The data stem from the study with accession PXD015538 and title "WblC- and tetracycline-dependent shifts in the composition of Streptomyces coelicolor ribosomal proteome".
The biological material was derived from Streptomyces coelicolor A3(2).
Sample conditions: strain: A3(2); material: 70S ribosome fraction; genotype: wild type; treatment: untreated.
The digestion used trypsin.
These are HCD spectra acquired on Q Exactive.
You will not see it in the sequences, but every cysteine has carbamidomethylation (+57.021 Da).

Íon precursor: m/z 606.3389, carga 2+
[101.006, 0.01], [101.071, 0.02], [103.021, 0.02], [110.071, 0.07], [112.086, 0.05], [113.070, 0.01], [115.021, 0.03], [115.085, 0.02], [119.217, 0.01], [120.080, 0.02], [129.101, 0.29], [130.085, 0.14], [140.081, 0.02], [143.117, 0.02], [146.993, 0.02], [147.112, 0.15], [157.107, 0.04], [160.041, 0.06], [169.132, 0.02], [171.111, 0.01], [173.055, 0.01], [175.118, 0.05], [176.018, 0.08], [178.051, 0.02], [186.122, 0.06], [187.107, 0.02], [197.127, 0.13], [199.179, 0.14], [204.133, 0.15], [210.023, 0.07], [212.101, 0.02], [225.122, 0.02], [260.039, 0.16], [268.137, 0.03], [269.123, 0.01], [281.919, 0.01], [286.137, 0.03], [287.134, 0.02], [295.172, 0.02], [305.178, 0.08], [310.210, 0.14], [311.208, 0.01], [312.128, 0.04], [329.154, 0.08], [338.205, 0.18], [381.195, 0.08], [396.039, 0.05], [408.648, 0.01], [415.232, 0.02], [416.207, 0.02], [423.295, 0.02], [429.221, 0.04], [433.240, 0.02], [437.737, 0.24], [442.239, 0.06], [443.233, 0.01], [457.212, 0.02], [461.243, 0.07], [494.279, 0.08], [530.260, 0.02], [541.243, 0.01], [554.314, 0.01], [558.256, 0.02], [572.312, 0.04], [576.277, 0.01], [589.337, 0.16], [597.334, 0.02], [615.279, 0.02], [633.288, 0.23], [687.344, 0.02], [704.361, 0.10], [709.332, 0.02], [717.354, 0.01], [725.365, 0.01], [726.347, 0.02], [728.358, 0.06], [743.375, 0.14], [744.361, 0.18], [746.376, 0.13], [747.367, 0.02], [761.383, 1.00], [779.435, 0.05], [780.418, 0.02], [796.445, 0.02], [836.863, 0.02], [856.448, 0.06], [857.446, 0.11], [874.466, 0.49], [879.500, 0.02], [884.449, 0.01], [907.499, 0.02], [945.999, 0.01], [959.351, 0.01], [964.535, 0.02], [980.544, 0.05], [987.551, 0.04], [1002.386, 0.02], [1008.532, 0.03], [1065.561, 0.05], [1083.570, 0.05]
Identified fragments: 147.11 y1+ +K | 204.13 y2+ +G | 305.18 y3+ +T | 433.24 y4+ +Q | 589.34 y5+ +R | 295.17 y5++ | 704.36 y6+ +D | 761.38 y7+ +G | 381.20 y7++ | 874.47 y8+ +I | 437.74 y8++ | 987.55 y9+ +I | 494.28 y9++ | 225.12 b2+ +[-17.0265]-QL | 338.21 b3+ +I | 779.44 b7+ | 907.50 b8+ +Q | 1008.53 b9+ +T | 1065.56 b10+ +G | 129.10 y1-H2O+ | 130.09 y1-NH3+ | 186.12 y2-H2O+ | 187.11 y2-NH3+ | 415.23 y4-H2O+ | 416.21 y4-NH3+ | 572.31 y5-NH3+ | 687.34 y6-NH3+ | 743.38 y7-H2O+ | 744.36 y7-NH3+ | 857.45 y8-NH3+ | 429.22 y8-NH3++ | 197.13 a2+ | 310.21 a3+ | 879.50 a8+ | 980.54 a9+ | 597.33 p-H2O++ | 143.12 int. IG-CO | 171.11 int. IG | 173.06 int. GD | 269.12 int. QTG-H2O | 286.14 int. IGD | 287.13 int. QTG | 329.15 int. GDR | 442.24 int. IGDR | 443.23 int. RQTG | 457.21 int. GDRQ | 101.07 imm(Q) | 112.09 imm(R-NH3)
Assignment: [-17.0265]-QLIIGDRQTGK (secure, 99%)
Theoretical neutral mass: 1210.6670 Da
Bond coverage: 9 of 10
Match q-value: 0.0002
Protein match: ATP synthase subunit alpha (atpA, Q9K4D5)
Order taken from the database: Q1-L2